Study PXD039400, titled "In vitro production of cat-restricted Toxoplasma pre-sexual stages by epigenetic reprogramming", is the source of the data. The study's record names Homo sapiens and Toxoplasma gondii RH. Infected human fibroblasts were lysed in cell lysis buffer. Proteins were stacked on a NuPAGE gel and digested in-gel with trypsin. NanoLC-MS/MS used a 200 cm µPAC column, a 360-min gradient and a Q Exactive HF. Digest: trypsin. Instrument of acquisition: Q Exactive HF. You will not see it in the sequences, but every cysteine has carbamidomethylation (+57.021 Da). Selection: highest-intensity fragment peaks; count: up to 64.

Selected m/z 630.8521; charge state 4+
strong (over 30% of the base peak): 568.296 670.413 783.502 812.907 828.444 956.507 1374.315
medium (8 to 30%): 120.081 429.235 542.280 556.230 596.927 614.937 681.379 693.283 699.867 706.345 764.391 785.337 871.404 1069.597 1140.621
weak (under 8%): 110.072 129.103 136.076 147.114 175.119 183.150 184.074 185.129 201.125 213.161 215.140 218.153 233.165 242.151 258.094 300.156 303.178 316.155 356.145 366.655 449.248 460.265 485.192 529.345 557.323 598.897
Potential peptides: {"IKTDVLLLPEEEAIQFLHQQR": 0.99}
Modified residues: none
Error: +1.8 ppm
Intensity explained: 76%
Bonds covered: 14 of 20
Fragment assignments:
| m/z | ion |
|---|---|
| 110.072 | immonium H |
| 120.081 | immonium F |
| 175.119 | y1 |
| 185.129 | int. AI |
| 213.161 | int. VL |
| 242.151 | int. IQ |
| 303.178 | y2 |
| 356.145 | int. PEE |
| 429.235 | int. TDVL |
| 485.192 | int. PEEE |
| 542.280 | y13+++ |
| 557.323 | b5 |
| 568.296 | y4 |
| 670.413 | b6 |
| 681.379 | y5 |
| 699.867 | y11++ |
| 764.391 | y12++ |
| 783.502 | b7 |
| 812.907 | y13++ |
| 828.444 | y6 |
| 956.507 | y7 |
| 1069.597 | y8 |
| 1140.621 | y9 |